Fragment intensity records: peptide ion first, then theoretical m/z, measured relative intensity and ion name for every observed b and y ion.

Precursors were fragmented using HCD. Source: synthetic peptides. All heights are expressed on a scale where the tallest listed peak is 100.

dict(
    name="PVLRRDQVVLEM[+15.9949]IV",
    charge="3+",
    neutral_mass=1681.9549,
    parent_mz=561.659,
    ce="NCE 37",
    ms2=[(118.0863,7,"y1"),(231.1703,4,"y2"),(369.2245,5,"b6++"),(433.2538,3,"b7++"),(482.7880,6,"b8++"),(532.3222,23,"b9++"),(588.8642,30,"b10++"),(653.3855,100,"b11++"),(726.9032,27,"b12++"),(737.4417,7,"b6")]
)

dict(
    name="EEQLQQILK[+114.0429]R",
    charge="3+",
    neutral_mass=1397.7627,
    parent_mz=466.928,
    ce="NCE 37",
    ms2=[(175.1190,34,"y1"),(259.0925,5,"b2"),(265.6741,2,"y3++"),(387.1510,21,"b3"),(417.2568,38,"y2"),(500.2351,8,"b4"),(530.3409,100,"y3"),(628.2937,3,"b5"),(643.4250,46,"y4"),(756.3522,1,"b6"),(771.4835,27,"y5"),(899.5421,7,"y6"),(1012.6262,1,"y7")]
)

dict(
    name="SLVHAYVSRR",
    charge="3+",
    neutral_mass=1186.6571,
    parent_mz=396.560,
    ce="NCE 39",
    ms2=[(175.1190,100,"y1"),(201.1234,23,"b2"),(259.1639,2,"y4++"),(331.2201,5,"y2"),(340.6956,12,"y5++"),(376.2141,34,"y6++"),(418.2521,6,"y3"),(437.2507,1,"b4"),(444.7436,21,"y7++"),(494.2778,5,"y8++"),(507.2800,2,"b9++"),(508.2878,1,"b5"),(517.3205,6,"y4"),(680.3839,10,"y5"),(751.4210,11,"y6")]
)

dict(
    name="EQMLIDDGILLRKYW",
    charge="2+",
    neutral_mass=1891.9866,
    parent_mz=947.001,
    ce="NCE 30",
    ms2=[(205.0972,6,"y1"),(258.1085,100,"b2"),(368.1605,12,"y2"),(389.1489,81,"b3"),(496.2554,11,"y3"),(502.2330,34,"b4"),(524.8187,3,"y8++"),(582.3322,5,"y9++"),(615.3171,8,"b5"),(639.8457,3,"y10++"),(652.3566,20,"y4"),(696.3877,6,"y11++"),(730.3440,2,"b6"),(752.9297,11,"y12++"),(763.4240,1,"b13++"),(765.4406,18,"y5"),(818.4500,13,"y13++"),(844.9556,14,"b14++"),(878.5247,29,"y6"),(882.4793,3,"y14++"),(902.3924,3,"b8"),(991.6088,6,"y7"),(1015.4765,2,"b9"),(1048.6302,56,"y8"),(1163.6571,33,"y9"),(1278.6841,71,"y10"),(1391.7682,48,"y11"),(1397.7457,2,"b12"),(1504.8522,17,"y12"),(1525.8407,3,"b13"),(1635.8927,10,"y13")]
)

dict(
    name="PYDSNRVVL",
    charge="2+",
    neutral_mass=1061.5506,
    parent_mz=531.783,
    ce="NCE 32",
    ms2=[(132.1019,9,"y1"),(231.1703,2,"y2"),(261.1234,10,"b2"),(367.1668,24,"b6++"),(376.1503,8,"b3"),(416.7010,22,"b7++"),(466.2352,9,"b8++"),(600.3828,4,"y5"),(687.4148,34,"y6"),(733.3264,5,"b6"),(802.4418,100,"y7"),(832.3948,7,"b7"),(965.5051,94,"y8")]
)

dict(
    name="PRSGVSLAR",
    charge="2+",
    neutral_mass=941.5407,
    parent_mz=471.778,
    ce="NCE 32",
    ms2=[(175.1190,91,"y1"),(246.1561,6,"y2"),(254.1611,31,"b2"),(292.6612,5,"b6++"),(341.1932,4,"b3"),(349.2032,4,"b7++"),(398.2146,4,"b4"),(423.2512,17,"y8++"),(446.2722,10,"y4"),(497.2831,6,"b5"),(545.3406,4,"y5"),(584.3151,25,"b6"),(602.3621,19,"y6"),(689.3940,100,"y7"),(697.3992,38,"b7"),(768.4363,43,"b8")]
)

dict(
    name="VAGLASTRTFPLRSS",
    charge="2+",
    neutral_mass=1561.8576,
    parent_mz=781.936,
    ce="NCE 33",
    ms2=[(171.1128,40,"b2"),(193.0819,7,"y2"),(228.1343,77,"b3"),(341.2183,21,"b4"),(349.1830,11,"y3"),(412.2554,9,"b5"),(482.2722,4,"y8++"),(502.7798,4,"b10++"),(532.7960,9,"y9++"),(551.3062,4,"b11++"),(559.3198,39,"y5"),(576.3120,7,"y10++"),(611.8306,9,"y11++"),(668.3726,9,"y12++"),(685.8988,100,"b13++"),(696.8834,14,"y13++"),(706.3882,23,"y6"),(729.4148,46,"b14++"),(732.4019,11,"y14++"),(756.4363,18,"b8"),(807.4359,33,"y7"),(857.4839,9,"b9"),(1004.5524,39,"b10"),(1214.6892,11,"b12")]
)

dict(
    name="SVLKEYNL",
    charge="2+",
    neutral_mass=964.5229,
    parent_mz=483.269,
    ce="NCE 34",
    ms2=[(132.1019,45,"y1"),(187.1077,100,"b2"),(246.1448,20,"y2"),(300.1918,14,"b3"),(409.2082,9,"y3"),(428.2867,10,"b4"),(538.2507,5,"y4"),(557.3293,37,"b5"),(666.3457,41,"y5"),(720.3926,29,"b6"),(779.4298,81,"y6"),(834.4356,16,"b7"),(878.4982,2,"y7")]
)

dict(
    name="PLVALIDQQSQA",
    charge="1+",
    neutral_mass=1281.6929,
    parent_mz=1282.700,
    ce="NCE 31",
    ms2=[(211.1441,30,"b2"),(305.1456,2,"y3"),(310.2125,44,"b3"),(381.2496,83,"b4"),(433.2041,4,"y4"),(494.3337,100,"b5"),(561.2627,3,"y5"),(607.4178,31,"b6"),(722.4447,33,"b7"),(789.3737,2,"y7"),(850.5033,11,"b8"),(902.4578,3,"y8"),(978.5618,12,"b9"),(1065.5939,5,"b10"),(1193.6525,3,"b11")]
)

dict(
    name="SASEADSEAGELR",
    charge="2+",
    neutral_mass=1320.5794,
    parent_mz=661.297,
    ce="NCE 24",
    ms2=[(159.0764,23,"b2"),(175.1190,5,"y1"),(246.1084,17,"b3"),(288.2030,11,"y2"),(375.1510,18,"b4"),(417.2456,3,"y3"),(446.1881,10,"b5"),(474.2251,3,"y9++"),(474.2671,21,"y4"),(538.7463,4,"y10++"),(545.3042,30,"y5"),(561.2151,11,"b6"),(582.2624,42,"y11++"),(617.7809,6,"y12++"),(648.2471,3,"b7"),(674.3468,13,"y6"),(761.3788,40,"y7"),(777.2897,6,"b8"),(848.3268,4,"b9"),(876.4058,68,"y8"),(947.4429,100,"y9"),(1034.3909,2,"b11"),(1076.4855,16,"y10"),(1163.5175,24,"y11")]
)

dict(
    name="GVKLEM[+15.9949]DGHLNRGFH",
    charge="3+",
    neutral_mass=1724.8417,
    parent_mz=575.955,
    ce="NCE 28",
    ms2=[(156.0768,69,"y1"),(157.0972,12,"b2"),(285.1921,6,"b3"),(398.2762,19,"b4"),(469.2412,56,"y8++"),(492.2344,12,"b9++"),(600.2723,19,"y10++"),(630.3107,12,"y5"),(664.7936,56,"y11++"),(721.3357,100,"y12++"),(743.3947,19,"y6"),(785.3832,56,"y13++"),(785.8934,69,"b14++"),(789.3811,12,"b7")]
)